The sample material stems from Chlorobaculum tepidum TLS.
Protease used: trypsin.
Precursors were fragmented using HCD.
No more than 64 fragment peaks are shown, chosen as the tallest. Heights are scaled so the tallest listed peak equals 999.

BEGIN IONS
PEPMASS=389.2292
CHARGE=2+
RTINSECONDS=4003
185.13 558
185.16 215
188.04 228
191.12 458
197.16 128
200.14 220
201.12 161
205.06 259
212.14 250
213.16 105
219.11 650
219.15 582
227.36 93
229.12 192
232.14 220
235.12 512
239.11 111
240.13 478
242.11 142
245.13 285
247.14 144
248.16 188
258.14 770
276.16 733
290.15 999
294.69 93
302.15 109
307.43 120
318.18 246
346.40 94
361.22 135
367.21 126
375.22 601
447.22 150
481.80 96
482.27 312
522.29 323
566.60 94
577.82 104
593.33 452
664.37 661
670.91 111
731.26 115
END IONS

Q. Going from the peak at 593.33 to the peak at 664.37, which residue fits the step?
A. A difference of 71.04 is observed; it matches alanine (A), residue mass 71.04.

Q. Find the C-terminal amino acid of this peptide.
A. That is lysine (K).

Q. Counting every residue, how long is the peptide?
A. The peptide is 7 residues long.

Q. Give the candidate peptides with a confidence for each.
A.
- IAAFVEK | 0.99

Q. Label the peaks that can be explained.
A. 276.16 -> y2; 375.22 -> y3; 522.29 -> y4; 593.33 -> y5; 664.37 -> y6; 185.13 -> b2; 258.14 -> y2-H2O; 290.15 -> internal AAF; 318.18 -> internal AFV; 447.22 -> internal AFVE

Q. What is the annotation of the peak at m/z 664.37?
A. Peak at m/z 664.37, assigned y6: the last 6 residues (AAFVEK), charge 1+.

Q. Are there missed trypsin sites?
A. Zero missed sites.

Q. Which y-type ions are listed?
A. y2, y3, y4, y5 and y6.